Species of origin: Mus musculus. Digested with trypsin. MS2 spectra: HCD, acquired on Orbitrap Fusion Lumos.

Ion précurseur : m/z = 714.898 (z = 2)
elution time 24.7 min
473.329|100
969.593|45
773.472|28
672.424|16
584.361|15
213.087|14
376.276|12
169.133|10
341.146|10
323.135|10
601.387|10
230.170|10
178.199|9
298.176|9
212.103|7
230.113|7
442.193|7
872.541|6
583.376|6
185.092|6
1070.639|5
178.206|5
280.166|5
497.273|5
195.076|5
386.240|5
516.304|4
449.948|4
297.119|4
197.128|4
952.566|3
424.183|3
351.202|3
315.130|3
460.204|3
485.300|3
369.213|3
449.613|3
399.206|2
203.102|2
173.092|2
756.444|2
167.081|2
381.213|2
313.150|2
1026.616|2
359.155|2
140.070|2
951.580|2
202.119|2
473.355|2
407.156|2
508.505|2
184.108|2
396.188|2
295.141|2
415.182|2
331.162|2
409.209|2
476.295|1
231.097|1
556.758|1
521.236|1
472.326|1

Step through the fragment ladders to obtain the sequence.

Converting the precursor at m/z 714.898 (2+) to neutral mass gives 1427.781 Da.

y ladder as read from the C-terminus, with water plus a proton (19.018) as the base:
y1 376.276: +357.258 = K(+229.16)
y2 473.329: +97.053 = P
y3 601.387: +128.058 = Q
y4 672.424: +71.037 = A
y5 773.472: +101.048 = T
y6 872.541: +99.069 = V
y7 969.593: +97.052 = P
y8 1070.639: +101.046 = T
From the last y ion to the whole peptide (MH+): 358.15 = a gap (residues unknown)

b series, N-terminal end first, starting from the mass of a proton (1.007):
b2 231.097: +230.090 = a mass that would fit E + T, or M + V
b3 359.155: +128.058 = Q
b4 460.204: +101.049 = T

Result: [gap 230.090]QTPVTAQPK(+229.16), incomplete where a mass is shown.

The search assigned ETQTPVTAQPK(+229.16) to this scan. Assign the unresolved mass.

230.090 = ET (calculated 230.090)
The peptide's calculated mass is 1427.782 Da.

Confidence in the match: almost certain, 99%
Peak identities: 169.133 internal PV-CO | 173.092 internal TA | 197.128 internal PV | 202.119 internal TQ-CO | 203.102 a2 | 212.103 internal TQ-H2O | 213.087 b2-H2O | 230.113 internal TQ | 230.170 cleaved tag | 231.097 b2 | 280.166 internal TPV-H2O | 298.176 internal TPV | 331.162 a3 | 341.146 b3-H2O | 359.155 b3 | 369.213 internal PVTA | 376.276 y1 | 442.193 b4-H2O | 460.204 b4 | 473.329 y2 | 476.295 y7-H2O^2 | 485.300 y7^2 | 497.273 internal PVTAQ | 583.376 y3-H2O | 584.361 y3-NH3 | 601.387 y3 | 672.424 y4 | 756.444 y5-NH3 | 773.472 y5 | 872.541 y6 | 951.580 y7-H2O | 952.566 y7-NH3 | 969.593 y7 | 1070.639 y8